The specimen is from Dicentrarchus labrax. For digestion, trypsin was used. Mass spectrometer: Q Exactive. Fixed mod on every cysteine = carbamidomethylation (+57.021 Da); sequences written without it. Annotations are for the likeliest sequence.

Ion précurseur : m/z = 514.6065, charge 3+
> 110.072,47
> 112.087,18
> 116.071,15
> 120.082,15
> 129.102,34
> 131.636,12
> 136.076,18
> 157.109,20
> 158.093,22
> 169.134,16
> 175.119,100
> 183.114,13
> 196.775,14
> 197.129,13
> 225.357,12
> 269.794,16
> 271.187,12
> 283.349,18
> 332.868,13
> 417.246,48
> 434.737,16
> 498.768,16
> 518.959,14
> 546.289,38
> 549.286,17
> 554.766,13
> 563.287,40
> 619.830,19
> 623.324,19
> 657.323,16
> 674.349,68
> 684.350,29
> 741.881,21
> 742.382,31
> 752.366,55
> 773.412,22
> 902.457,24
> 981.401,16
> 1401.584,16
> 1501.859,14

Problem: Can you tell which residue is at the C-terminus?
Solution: R, that is, arginine.

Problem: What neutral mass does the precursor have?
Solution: Computed: 1540.798 Da. Method: (m/z − 1.00728) × 3.

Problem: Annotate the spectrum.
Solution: 175.119 is y1, 674.349 is y5, 752.366 is b6-NH3, 417.246 is y3, 563.287 is b9(2+), 546.289 is y4, 684.350 is b11(2+), 902.457 is y7, 773.412 is y6, 158.093 is y1-NH3, 157.109 is b2(2+), 619.830 is b10(2+), 623.324 is b5-NH3, 112.087 is immonium R-NH3, 498.768 is b8(2+), 434.737 is b7(2+), 657.323 is y5-NH3

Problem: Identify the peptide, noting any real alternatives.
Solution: RRPTEEVQELER 99%

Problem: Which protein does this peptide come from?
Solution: PALM2 and AKAP2 fusion (A0A8C4F6H1), residues 186 to 197.

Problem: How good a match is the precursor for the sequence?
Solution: Calculated m/z 514.6059 implies an error of +1.2 ppm.

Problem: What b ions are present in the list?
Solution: b2, b7, b8, b9, b10 and b11.